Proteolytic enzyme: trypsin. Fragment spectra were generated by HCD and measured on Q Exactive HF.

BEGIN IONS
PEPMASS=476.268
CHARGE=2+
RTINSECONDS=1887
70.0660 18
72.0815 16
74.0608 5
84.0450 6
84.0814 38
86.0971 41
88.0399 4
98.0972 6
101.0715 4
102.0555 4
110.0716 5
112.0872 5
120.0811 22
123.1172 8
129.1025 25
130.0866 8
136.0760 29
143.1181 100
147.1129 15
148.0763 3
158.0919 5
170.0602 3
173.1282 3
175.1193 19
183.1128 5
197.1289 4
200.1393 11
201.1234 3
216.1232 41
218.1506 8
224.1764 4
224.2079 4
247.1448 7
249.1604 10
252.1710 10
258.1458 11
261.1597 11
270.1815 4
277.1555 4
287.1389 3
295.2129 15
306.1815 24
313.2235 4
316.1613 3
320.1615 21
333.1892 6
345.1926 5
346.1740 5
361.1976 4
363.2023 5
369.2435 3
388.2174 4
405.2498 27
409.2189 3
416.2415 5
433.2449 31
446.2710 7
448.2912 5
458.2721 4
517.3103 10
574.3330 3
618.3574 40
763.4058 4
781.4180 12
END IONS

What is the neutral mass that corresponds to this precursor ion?
Multiplying (m/z − 1.00728) by 2 gives a neutral mass of 950.521 Da.

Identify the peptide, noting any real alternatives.
1. [Carbamidomethyl]-LYTALGTR - 0.85
2. something else - 0.15

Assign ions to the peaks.
imm(T) at 74.0608, imm(L/I) at 86.0971, imm(R-NH3) at 112.0872, imm(Y) at 136.0760, a(1) at 143.1181, y(1)-NH3 at 158.0919, y(1) at 175.1193, a(2) at 306.1815, y(3) at 333.1892, y(4) at 446.2710, y(5) at 517.3103, y(6) at 618.3574, y(7)-H2O at 763.4058, y(7) at 781.4180

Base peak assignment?
The signal at m/z 143.1181 corresponds to a(1), namely the first residue (L), charge 1+, minus CO.

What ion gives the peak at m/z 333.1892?
The peak at m/z 333.1892 comes from y(3), that is, the last 3 residues (GTR), charge 1+.

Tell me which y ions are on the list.
y1, y3, y4, y5, y6 and y7.

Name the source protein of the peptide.
DsbA family protein (OGH68_11995, A0ABY6I830), residues 90 to 97.